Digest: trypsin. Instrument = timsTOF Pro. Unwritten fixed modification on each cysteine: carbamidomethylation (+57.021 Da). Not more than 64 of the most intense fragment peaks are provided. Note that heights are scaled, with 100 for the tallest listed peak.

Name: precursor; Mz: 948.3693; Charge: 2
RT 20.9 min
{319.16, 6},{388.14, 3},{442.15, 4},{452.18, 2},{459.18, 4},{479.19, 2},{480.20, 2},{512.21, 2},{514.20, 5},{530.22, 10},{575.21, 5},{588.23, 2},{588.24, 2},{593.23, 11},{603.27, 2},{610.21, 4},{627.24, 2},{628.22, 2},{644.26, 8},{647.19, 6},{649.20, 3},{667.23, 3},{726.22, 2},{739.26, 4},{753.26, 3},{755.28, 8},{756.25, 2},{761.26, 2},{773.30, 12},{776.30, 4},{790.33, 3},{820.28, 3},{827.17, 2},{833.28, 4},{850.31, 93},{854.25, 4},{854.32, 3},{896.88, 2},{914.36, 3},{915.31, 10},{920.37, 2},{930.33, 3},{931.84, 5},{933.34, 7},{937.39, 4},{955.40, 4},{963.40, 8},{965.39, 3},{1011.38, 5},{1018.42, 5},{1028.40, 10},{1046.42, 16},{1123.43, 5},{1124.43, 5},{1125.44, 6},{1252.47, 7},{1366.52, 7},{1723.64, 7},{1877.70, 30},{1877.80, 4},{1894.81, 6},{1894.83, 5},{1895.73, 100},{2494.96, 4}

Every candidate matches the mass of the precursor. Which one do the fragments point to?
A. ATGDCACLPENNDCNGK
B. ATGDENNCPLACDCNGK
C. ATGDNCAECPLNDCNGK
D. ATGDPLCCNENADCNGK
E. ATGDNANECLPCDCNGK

It's E: ATGDNANECLPCDCNGK. The counts of b and y ions that match are 3 for A, 6 for B, 4 for C, 3 for D and 15 for E.

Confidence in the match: 99%
Peak annotations: int. TGDN = 388.14 | b5-NH3 = 442.15 | b5 = 459.18 | b6-H2O = 512.21 | b6 = 530.22 | y5 = 593.23 | b7-NH3 = 627.24 | b7 = 644.26 | int. PCDCN = 647.19 | y6 = 753.26 | b8 = 773.30 | y13^2+ = 776.30 | y7-NH3 = 833.28 | y7 = 850.31 | b9-H2O = 915.31 | b9 = 933.34 | y8 = 963.40 | a10 = 1018.42 | b10-H2O = 1028.40 | b10 = 1046.42 | y9 = 1123.43 | y9 13C = 1124.43 | y9 13C2 = 1125.44 | y10 = 1252.47 | y11 = 1366.52 | y15 = 1723.64 | precursor = 1895.73